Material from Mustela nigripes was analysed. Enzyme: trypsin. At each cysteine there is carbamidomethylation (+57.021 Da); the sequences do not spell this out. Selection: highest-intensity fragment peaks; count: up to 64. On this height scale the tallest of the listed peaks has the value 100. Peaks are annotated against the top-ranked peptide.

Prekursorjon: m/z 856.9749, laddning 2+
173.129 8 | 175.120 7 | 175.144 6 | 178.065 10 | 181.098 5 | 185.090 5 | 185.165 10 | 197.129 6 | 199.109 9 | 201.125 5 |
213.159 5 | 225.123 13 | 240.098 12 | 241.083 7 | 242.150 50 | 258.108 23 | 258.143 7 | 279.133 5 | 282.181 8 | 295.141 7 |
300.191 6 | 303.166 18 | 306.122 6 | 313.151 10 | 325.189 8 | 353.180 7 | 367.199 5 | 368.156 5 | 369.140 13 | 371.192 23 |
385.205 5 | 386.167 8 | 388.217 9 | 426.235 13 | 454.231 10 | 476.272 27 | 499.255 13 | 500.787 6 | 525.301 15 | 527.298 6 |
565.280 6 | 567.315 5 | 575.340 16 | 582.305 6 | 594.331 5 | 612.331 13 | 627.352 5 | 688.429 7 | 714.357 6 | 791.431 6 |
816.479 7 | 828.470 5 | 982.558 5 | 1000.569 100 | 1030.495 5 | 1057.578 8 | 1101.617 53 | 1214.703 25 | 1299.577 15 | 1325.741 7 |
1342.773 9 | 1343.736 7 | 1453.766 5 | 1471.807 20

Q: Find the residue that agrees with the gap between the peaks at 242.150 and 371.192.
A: The gap is 129.042, which matches glutamate (E), residue mass 129.043.

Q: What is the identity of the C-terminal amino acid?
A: Lysine, symbol K.

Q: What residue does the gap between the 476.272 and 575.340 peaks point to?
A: With a residue mass of 99.068, valine (V) matches the gap of 99.068.

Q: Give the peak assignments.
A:
  173.129 internal SL-CO
  181.098 internal TP-H2O
  185.165 internal IV-CO
  199.109 internal TP
  201.125 internal SL
  213.159 internal IV
  225.123 b2-NH3+
  240.098 internal QE-H2O
  242.150 b2+
  258.108 internal QE
  258.143 y2-H2O+
  282.181 internal IVS-H2O
  295.141 internal PSQ-H2O
  300.191 internal IVS
  313.151 internal PSQ
  353.180 b3-H2O+
  368.156 internal QEQ-H2O
  371.192 b3+
  386.167 internal QEQ
  426.235 internal PSQI
  476.272 y4+
  499.255 b4+
  500.787 y9++
  525.301 internal PSQIV
  575.340 y5+
  594.331 b5-H2O+
  612.331 b5+
  688.429 y6+
  791.431 y14-H2O++
  816.479 y7+
  982.558 y9-H2O+
  1000.569 y9+
  1101.617 y10+
  1214.703 y11+
  1325.741 y12-NH3+
  1342.773 y12+
  1471.807 y13+

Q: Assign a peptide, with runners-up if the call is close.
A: IQEQLTPSQIVSLEK (0.99)

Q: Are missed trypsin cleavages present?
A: Count: 0.

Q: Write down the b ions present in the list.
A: b2, b3, b4 and b5.

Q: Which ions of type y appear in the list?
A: y4, y5, y6, y7, y9, y10, y11, y12 and y13.